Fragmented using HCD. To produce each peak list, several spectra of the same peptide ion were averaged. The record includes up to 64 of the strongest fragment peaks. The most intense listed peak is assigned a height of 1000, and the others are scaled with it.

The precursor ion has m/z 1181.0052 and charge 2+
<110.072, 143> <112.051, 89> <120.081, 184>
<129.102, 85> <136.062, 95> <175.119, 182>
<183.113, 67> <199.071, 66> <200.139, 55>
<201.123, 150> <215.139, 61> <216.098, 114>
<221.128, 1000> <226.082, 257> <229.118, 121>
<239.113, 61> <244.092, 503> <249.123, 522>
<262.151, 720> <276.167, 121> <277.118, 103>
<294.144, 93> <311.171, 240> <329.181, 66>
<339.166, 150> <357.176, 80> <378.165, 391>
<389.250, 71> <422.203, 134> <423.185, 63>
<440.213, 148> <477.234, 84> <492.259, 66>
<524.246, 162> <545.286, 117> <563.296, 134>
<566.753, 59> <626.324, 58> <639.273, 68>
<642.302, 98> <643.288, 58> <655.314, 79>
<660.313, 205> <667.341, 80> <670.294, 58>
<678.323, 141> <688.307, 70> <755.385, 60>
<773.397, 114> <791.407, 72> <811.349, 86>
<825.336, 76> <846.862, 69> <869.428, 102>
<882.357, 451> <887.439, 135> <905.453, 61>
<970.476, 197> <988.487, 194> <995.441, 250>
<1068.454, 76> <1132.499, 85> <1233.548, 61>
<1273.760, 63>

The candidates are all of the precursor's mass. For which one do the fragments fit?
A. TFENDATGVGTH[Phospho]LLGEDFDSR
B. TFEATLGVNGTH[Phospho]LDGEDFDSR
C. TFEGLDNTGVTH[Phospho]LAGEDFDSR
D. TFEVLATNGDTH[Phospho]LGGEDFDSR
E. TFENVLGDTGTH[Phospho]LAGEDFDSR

The answer is D, TFEVLATNGDTH[Phospho]LGGEDFDSR. Matches (b and y ions) = 7 for A, 7 for B, 7 for C, 10 for D and 7 for E.

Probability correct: 0.99
Marked peaks:
110.072 immonium H
120.081 immonium F
175.119 y1
201.123 internal-EV-CO
216.098 internal-TN
221.128 a2
226.082 internal-GGE-H2O
229.118 internal-EV
244.092 internal-GGE
249.123 b2
262.151 y2
277.118 internal-FE
357.176 internal-LGGE
378.165 b3
477.234 b4
524.246 y4
639.273 y5
825.336 y7
882.357 y8
995.441 y9